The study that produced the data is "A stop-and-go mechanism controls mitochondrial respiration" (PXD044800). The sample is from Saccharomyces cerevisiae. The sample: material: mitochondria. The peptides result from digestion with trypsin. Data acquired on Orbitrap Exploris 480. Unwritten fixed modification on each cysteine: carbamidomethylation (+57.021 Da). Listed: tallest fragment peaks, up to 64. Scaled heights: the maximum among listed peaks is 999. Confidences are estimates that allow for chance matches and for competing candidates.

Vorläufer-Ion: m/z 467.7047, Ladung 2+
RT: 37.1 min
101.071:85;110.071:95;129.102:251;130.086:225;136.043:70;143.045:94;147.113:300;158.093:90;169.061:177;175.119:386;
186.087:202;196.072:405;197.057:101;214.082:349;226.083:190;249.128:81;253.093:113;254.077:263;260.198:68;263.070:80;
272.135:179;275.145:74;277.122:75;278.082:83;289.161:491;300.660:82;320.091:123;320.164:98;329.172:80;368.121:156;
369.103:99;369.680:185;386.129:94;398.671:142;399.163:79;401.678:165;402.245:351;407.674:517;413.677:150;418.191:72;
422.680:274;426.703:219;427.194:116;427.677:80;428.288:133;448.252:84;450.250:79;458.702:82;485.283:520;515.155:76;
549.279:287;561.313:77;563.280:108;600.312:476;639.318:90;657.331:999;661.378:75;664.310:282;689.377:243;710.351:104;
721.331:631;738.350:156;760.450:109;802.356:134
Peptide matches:
- [+27.9949]-NAGDM[+15.9949]INR, probability 80%
Neutral mass: 933.395 Da
What each peak is: 143.045: b1, 158.093: y1-NH3, 175.119: y1, 186.087: a2, 196.072: b2-H2O, 197.057: b2-NH3, 214.082: b2, 253.093: b3-H2O, 254.077: b3-NH3, 272.135: y2-NH3, 275.145: y4 2+, 289.161: y2, 320.091: int GDM[+15.9949], 368.121: b4-H2O, 369.103: b4-NH3, 386.129: b4, 402.245: y3, 458.702: precursor-H2O 2+, 485.283: y4-CH4SO, 515.155: b5-H2O, 549.279: y4, 600.312: y5-CH4SO, 657.331: y6-CH4SO, 664.310: y5, 721.331: y6